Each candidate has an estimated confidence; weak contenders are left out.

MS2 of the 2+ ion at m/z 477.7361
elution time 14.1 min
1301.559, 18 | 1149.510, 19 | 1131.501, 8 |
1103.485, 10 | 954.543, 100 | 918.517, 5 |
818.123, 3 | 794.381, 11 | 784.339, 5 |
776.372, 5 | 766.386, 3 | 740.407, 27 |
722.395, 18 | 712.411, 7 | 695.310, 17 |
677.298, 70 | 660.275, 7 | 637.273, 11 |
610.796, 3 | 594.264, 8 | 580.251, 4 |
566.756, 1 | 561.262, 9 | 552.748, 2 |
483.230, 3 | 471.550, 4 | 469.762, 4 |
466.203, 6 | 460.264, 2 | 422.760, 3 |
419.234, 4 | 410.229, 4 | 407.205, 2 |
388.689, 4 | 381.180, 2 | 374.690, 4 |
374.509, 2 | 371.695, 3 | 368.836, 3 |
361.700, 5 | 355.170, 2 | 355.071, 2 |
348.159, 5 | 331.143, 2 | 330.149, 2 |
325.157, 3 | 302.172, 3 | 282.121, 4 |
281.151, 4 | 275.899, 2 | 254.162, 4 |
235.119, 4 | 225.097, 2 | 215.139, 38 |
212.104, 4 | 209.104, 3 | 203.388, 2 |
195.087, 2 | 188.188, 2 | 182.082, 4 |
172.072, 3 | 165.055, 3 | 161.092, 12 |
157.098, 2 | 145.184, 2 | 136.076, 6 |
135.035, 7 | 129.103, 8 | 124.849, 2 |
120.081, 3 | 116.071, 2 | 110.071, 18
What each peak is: 161.092: y2, 209.104: b2, 466.203: b4, 594.264: b5, 695.310: b6, 348.159: b6++, 794.381: b7, 677.298: b6-H2O, 776.372: b7-H2O, 388.689: b7-H2O++, 766.386: a7, 110.071: immonium H
Ranking:
  HAEQQTVAA (0.99)
Molecular formula: C39H63N13O15
Calculated monoisotopic mass: 953.4567 Da
Precursor mass error: +1.0 ppm
Explained intensity: 28%
Backbone bonds with an ion: 5 of 8
From protein: Multifunctional protein CAD (CAD, P27708)
Organism: Homo sapiens
Order not fixed by the main ion series: H1-A2, E3-Q4

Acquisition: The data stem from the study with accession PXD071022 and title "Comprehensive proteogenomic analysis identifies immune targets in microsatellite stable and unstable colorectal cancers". Sampled organism(s): Homo sapiens. Sample details: material: primary tumor tissue (colon); clinical group: colorectal adenocarcinoma; extract: HLA class I peptides (W6/32 immunoprecipitation). Which protease was used? None; the peptides were measured undigested. Measurements were performed with Orbitrap Ascend as the instrument.